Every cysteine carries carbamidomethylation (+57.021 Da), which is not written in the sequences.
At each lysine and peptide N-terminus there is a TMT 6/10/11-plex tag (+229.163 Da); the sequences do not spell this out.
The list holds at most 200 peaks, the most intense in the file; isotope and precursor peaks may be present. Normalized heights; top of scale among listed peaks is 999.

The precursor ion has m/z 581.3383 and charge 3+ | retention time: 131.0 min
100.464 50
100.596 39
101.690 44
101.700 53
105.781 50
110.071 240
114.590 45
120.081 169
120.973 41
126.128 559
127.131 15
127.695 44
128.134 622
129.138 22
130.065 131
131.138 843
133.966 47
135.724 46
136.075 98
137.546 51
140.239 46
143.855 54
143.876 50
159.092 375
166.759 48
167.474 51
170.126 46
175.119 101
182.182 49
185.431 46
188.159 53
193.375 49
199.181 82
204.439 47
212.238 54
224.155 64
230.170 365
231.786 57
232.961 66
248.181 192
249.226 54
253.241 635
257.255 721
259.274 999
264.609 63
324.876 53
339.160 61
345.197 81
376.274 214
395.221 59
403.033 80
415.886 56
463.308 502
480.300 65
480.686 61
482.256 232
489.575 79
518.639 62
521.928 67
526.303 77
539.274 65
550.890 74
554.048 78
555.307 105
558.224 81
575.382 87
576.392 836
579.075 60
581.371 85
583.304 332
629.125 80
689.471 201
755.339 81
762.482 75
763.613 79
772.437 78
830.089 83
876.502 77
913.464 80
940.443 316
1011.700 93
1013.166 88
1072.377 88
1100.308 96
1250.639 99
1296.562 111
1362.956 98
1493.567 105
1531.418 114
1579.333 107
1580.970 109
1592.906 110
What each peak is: y1 = 376.274 | y2 = 463.308 | y3 = 576.392 | y4 = 689.471 | b1 = 345.197 | b2 = 482.256 | b3 = 583.304 | b6 = 940.443 | a3 = 555.307 | immonium H = 110.071 | immonium W = 159.092 | whole tag = 230.170 | reporter ion = 126.128 | reporter ion = 127.131 | reporter ion = 128.134 | reporter ion = 129.138 | reporter ion = 131.138
Peptide candidates:
1. DHTWGNLILSK (confidence 99%)
Modifications: only the fixed ones
Formula: C74[13C]8H130N18[15N]2O21
Calculated mass: 1740.9928 Da
Backbone bonds with an ion: 8 of 10
Protein match: PGAP2-interacting protein (MGAL_10B085330, A0A8B6DEK3)
Position in protein: 491-501
Protein's organism: Mytilus galloprovincialis

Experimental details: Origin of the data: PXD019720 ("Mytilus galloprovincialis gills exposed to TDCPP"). The sample comes from Mytilus galloprovincialis. Conditions of this sample: run type: fraction series; material: gills; mixed conditions: control, solvent control (acetone) and TDCPP 10 µg/L at 7 and 28 days; extract: high pH reversed-phase peptide fraction; fraction: fraction 7. Enzyme: trypsin. The spectra were recorded on LTQ Orbitrap Elite.